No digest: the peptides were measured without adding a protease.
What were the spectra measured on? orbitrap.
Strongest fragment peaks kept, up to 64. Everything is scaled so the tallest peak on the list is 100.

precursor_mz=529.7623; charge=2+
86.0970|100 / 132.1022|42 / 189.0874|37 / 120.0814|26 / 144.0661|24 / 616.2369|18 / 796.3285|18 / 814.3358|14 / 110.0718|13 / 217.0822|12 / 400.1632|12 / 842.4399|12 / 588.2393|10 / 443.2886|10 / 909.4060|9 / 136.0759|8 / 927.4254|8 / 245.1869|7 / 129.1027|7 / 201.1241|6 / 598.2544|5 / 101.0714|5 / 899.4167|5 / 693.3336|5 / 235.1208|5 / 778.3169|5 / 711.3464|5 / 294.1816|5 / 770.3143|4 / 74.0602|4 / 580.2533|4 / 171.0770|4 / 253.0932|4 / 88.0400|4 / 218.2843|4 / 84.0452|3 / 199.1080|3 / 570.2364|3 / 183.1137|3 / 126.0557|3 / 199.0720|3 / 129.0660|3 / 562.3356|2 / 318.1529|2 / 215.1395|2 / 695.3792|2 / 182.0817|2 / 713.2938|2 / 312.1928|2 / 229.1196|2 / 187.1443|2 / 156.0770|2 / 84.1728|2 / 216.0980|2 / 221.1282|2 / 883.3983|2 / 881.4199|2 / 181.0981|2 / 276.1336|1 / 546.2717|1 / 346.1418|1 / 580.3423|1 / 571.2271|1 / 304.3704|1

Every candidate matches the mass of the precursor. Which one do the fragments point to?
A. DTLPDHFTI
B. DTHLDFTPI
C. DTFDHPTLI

Option C. The counts of b and y ions that match are 4 for A, 4 for B and 11 for C.

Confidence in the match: confident, 99%
Ion assignments:
  74.0602 immonium T
  86.0970 immonium L/I
  88.0400 a1
  110.0718 immonium H
  120.0814 immonium F
  132.1022 y1
  181.0981 internal-PT-H2O
  187.1443 internal-TL-CO
  189.0874 a2
  199.0720 b2-H2O
  199.1080 internal-PT
  215.1395 internal-TL
  217.0822 b2
  235.1208 internal-HP
  245.1869 y2
  253.0932 internal-DH
  294.1816 internal-PTL-H2O
  312.1928 internal-PTL
  346.1418 b3-H2O
  400.1632 internal-FDH
  443.2886 y4
  562.3356 y5-H2O
  580.3423 y5
  588.2393 a5
  616.2369 b5
  695.3792 y6
  713.2938 b6
  796.3285 b7-H2O
  814.3358 b7
  842.4399 y7
  909.4060 b8-H2O
  927.4254 b8